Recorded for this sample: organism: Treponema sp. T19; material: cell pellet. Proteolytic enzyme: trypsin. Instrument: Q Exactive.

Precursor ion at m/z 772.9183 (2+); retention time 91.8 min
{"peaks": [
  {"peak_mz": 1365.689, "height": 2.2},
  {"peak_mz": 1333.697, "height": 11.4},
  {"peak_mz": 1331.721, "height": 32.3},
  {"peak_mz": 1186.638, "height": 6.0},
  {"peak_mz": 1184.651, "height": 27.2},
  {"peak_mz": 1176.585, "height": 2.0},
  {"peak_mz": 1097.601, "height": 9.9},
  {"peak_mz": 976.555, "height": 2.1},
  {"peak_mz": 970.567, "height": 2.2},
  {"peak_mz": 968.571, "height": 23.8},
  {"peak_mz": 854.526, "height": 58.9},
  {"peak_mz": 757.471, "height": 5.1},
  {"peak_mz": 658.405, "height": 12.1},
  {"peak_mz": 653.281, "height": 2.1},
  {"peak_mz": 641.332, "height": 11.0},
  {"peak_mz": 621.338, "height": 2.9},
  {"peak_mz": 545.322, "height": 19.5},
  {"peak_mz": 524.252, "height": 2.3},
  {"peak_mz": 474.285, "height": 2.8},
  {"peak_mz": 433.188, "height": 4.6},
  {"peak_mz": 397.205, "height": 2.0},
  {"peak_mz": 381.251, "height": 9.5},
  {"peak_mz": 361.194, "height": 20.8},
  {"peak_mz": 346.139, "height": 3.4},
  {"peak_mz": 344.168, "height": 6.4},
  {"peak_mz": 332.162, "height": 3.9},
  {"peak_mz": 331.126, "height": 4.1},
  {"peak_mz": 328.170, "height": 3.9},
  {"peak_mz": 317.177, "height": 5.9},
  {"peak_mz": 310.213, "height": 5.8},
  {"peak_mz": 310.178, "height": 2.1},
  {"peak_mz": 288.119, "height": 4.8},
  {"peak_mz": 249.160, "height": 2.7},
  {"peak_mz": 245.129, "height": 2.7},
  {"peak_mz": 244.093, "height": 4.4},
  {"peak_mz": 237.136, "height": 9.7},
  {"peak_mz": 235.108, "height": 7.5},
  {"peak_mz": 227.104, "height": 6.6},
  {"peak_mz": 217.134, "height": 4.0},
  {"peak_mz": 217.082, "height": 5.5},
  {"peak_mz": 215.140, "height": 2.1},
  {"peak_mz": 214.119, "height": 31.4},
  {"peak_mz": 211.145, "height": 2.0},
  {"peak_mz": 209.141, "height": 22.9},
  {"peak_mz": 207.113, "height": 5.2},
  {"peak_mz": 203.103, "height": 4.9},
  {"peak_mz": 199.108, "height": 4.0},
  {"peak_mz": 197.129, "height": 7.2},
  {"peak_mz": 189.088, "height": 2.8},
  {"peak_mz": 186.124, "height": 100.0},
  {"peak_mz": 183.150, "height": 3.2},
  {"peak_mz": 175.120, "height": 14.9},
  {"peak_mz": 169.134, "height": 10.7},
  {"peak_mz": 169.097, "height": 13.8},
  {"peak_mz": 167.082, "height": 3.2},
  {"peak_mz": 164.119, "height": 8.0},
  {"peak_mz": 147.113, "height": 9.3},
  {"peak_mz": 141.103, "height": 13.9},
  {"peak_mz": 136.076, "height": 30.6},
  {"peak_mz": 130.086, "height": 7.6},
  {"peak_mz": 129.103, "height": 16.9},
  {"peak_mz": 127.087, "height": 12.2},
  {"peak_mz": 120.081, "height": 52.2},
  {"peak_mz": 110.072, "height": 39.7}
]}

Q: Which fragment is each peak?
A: 175.120 is y1 +R, 474.285 is y3 +IW, 545.322 is y4 +A, 658.405 is y5 +I, 757.471 is y6 +V, 854.526 is y7 +P, 968.571 is y8 +N, 1097.601 is y9 +E, 1331.721 is y11 +FS, 214.119 is b2 +NV, 361.194 is b3 +F, 1184.651 is b11, 344.168 is y2-NH3, 186.124 is a2, 169.134 is PV-CO internal, 189.088 is SE-CO internal, 197.129 is PV internal, 207.113 is FS-CO internal, 217.082 is SE internal, 235.108 is FS internal, 244.093 is EN internal, 310.213 is PVI internal, 331.126 is SEN internal, 381.251 is PVIA internal, 120.081 is F immonium

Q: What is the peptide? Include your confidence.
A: NVFSENPVIAIWR
Confidence: very high, 99%

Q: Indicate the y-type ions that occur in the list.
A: y1, y3, y4, y5, y6, y7, y8, y9 and y11.